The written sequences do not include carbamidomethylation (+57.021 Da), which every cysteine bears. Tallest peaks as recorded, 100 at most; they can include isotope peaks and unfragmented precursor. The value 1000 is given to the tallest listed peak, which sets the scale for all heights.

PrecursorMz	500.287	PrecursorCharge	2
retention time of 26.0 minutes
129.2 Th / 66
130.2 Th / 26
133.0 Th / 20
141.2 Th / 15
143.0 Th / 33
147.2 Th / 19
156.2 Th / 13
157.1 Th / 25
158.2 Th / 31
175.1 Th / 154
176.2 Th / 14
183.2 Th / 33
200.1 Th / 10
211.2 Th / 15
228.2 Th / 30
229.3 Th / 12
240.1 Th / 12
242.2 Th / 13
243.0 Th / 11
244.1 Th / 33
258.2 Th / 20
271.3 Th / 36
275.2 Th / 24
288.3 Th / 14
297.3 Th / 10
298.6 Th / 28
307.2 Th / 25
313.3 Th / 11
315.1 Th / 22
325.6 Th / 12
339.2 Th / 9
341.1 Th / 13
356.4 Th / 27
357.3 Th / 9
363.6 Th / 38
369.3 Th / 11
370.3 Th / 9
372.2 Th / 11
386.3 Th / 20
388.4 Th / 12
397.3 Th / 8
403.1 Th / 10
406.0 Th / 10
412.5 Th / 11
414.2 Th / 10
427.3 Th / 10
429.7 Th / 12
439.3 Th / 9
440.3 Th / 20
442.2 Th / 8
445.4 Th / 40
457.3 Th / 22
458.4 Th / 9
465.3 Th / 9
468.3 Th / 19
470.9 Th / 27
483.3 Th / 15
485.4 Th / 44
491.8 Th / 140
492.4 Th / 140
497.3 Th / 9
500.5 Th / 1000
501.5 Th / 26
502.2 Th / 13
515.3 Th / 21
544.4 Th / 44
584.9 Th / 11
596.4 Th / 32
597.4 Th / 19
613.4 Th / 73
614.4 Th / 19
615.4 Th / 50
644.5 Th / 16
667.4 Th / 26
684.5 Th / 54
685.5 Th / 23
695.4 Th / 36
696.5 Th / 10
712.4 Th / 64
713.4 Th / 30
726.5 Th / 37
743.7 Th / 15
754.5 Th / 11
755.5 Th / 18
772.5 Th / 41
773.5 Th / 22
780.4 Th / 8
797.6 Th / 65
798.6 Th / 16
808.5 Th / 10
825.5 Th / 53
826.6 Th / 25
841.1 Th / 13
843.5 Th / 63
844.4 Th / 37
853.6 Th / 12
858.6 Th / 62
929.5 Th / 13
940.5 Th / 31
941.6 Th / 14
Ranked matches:
1) RAQEQVLR 0.99
Monoisotopic mass: 998.5621 Da
Matched intensity: 28%
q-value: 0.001
From protein: ATP synthase gamma chain (atpG, A0A2P7EGD1)
Residues: 34-41
Precursor neutral mass: 998.559 Da
Order not fixed by the main ion series: none
Fragment assignments:
- y1, 175.1
- b5, 613.4
- a1, 129.2
- b6, 712.4
- y7, 843.5
- b7, 825.5
- b4, 485.4
- y6, 772.5
- y7 M+1, 844.4
- y2-17, 271.3
- b6-17, 695.4
- b5-17, 596.4
- y1-17, 158.2
- b6 M+1, 713.4
- b2, 228.2
- y1-18, 157.1
- y6 M+1, 773.5
- y4, 515.3
- y4^2+, 258.2
- b4-17, 468.3
- b5 M+1, 614.4
- y6-17, 755.5
- y5, 644.5
- b2-17, 211.2
- y2, 288.3
- y3-18, 369.3
- y6-18, 754.5
- b7-17, 808.5
- b6-17 M+1, 696.5
- y4-18, 497.3
- b3-17, 339.2

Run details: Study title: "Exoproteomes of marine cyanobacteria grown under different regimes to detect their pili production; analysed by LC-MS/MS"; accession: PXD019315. Sample source (organism): Synechococcus sp. Sample conditions: strain: WH7803; genotype: wild type; medium: ASW medium. enzyme=trypsin. The fragmentation method was HCD, and the measurements were made on Orbitrap Fusion. MS2 resolution: low (0.5 m/z tolerance).